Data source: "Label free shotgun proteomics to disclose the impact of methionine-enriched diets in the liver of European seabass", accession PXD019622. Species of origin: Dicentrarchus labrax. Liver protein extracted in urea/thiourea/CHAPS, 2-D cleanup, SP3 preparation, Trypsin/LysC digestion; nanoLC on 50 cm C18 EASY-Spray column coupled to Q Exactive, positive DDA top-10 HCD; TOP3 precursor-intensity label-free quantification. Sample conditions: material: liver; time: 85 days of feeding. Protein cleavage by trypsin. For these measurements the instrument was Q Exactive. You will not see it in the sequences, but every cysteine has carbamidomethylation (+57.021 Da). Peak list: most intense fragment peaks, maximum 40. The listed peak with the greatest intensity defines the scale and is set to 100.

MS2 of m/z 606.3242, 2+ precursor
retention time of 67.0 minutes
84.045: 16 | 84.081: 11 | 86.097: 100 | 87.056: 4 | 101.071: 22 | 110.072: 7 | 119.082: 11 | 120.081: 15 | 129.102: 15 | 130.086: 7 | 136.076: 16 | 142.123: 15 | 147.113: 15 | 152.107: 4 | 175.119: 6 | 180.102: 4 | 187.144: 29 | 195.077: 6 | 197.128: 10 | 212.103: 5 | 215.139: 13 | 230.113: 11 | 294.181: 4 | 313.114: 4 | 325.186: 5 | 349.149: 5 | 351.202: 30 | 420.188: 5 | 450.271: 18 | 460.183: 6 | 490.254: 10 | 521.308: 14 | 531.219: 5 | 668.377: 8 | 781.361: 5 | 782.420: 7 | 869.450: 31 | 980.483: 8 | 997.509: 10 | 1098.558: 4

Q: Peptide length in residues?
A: Length: 11 residues.

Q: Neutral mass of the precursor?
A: (m/z − 1.00728) × 2 = 1210.634 Da.

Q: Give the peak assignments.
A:
mz,ion
84.045,Imm-Q-NH3
84.081,Imm-K-NH3
86.097,Imm-L/I
87.056,Imm-N
101.071,Imm-Q
120.081,Imm-F
129.102,y(1)-H2O
130.086,y(1)-NH3
147.113,y(1)
187.144,a(2)
197.128,b(2)-H2O
212.103,int TQ-H2O
215.139,b(2)
230.113,int TQ
294.181,y(2)
325.186,b(3)-H2O
349.149,int SNF
351.202,y(3)
420.188,int SNFA
450.271,y(4)
490.254,y(9)-H2O(2+)
521.308,y(5)
668.377,y(6)
782.420,y(7)
869.450,y(8)
980.483,y(9)-NH3
997.509,y(9)
1098.558,y(10)

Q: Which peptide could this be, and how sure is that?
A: ITQSNFAVGFK
Match probability: 0.99

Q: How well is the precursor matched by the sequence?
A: m/z calculated: 606.3246. Resulting error: -0.6 ppm.

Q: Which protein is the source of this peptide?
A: Non-selective voltage-gated ion channel VDAC1 (A0A8C4ED46), residues 201 to 211 (other genes whose proteins hold it: 2).